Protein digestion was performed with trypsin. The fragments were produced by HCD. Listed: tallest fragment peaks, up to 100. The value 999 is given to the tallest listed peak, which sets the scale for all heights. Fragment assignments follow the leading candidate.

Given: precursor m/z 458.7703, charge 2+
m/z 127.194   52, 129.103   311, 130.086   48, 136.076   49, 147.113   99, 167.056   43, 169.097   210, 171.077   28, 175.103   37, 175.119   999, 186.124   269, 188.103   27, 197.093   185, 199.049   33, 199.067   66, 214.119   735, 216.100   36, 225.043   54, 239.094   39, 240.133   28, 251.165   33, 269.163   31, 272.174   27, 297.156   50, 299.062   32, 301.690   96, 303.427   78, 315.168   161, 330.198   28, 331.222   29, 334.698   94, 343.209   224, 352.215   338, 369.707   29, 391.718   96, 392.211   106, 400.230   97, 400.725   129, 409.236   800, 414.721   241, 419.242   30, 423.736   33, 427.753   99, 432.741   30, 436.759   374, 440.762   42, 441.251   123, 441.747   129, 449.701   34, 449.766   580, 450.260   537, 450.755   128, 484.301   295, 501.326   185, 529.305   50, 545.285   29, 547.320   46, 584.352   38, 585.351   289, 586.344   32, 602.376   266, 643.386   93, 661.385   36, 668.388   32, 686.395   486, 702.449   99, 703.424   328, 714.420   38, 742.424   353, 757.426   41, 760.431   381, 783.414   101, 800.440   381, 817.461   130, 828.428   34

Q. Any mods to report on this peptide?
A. No, there is none to report.

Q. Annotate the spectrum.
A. 175.119 y1; 331.222 y2; 501.326 y4; 251.165 y4^2; 602.376 y5; 301.690 y5^2; 703.424 y6; 352.215 y6^2; 817.461 y7; 409.236 y7^2; 214.119 b2; 315.168 b3; 742.424 b7; 484.301 y4-NH3; 585.351 y5-NH3; 686.395 y6-NH3; 343.209 y6-H2O^2; 800.440 y7-NH3; 400.230 y7-H2O^2; 400.725 y7-NH3^2; 197.093 b2-NH3; 297.156 b3-H2O; 186.124 a2; 449.766 precursor-H2O^2; 450.260 precursor-NH3^2; 188.103 NT-CO internal; 216.100 NT internal

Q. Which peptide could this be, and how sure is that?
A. VNTTGIRR
Confidence: 99%